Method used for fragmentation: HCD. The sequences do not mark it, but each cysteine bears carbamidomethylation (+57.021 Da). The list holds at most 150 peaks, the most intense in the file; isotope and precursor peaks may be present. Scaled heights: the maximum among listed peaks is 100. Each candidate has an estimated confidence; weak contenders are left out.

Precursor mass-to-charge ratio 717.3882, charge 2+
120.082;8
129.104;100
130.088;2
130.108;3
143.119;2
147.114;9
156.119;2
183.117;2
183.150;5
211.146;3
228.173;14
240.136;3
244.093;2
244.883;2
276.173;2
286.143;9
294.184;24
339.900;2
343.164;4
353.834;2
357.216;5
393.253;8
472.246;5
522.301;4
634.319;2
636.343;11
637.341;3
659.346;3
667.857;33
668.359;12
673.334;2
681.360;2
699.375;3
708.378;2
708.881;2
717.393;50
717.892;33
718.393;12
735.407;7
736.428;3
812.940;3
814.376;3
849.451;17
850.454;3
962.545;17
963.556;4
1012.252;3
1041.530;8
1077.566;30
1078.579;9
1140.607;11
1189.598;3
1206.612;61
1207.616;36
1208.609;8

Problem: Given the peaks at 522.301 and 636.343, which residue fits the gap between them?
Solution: gap=114.042; residue=asparagine (N); residue mass=114.043

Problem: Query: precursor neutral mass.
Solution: Neutral mass: 1432.762 Da; formula: (m/z − 1.00728) × 2.

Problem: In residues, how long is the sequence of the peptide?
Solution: 12 residues long.

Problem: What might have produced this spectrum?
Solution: VKEDLNVNEVFK, 0.99

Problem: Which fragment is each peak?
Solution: immonium F = 120.082; y1-H2O = 129.104; y1-NH3 = 130.088; y1-H2O M+1 = 130.108; y1 = 147.114; b2-NH3 = 211.146; b2 = 228.173; internal NE = 244.093; y2-H2O = 276.173; y2 = 294.184; internal DLN = 343.164; b3 = 357.216; y3 = 393.253; b4 = 472.246; y4 = 522.301; y5 = 636.343; y5 M+1 = 637.341; y11-NH3^2 = 659.346; y11^2 = 667.857; y11^2 M+1 = 668.359; b6-H2O = 681.360; b6 = 699.375; precursor-NH3^2 = 708.881; precursor^2 = 717.393; precursor^2 M+1 = 717.892; precursor^2 M+2 = 718.393; y6 = 735.407; y7 = 849.451; y7 M+1 = 850.454; y8 = 962.545; y8 M+1 = 963.556; b9 = 1041.530; y9 = 1077.566; y9 M+1 = 1078.579; b10 = 1140.607; y10 = 1206.612; y10 M+1 = 1207.616; y10 M+2 = 1208.609

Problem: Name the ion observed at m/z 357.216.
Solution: The ion b3 gives the peak at m/z 357.216; it corresponds to the first 3 residues (VKE), charge 1+.

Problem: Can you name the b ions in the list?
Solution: b2, b3, b4, b6, b9 and b10.

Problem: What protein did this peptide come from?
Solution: Ras-related protein Rab-23 (RAB23, Q9ULC3), residues 152 to 163.

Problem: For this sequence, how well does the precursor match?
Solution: Calculated m/z 717.3854 implies an error of +3.9 ppm.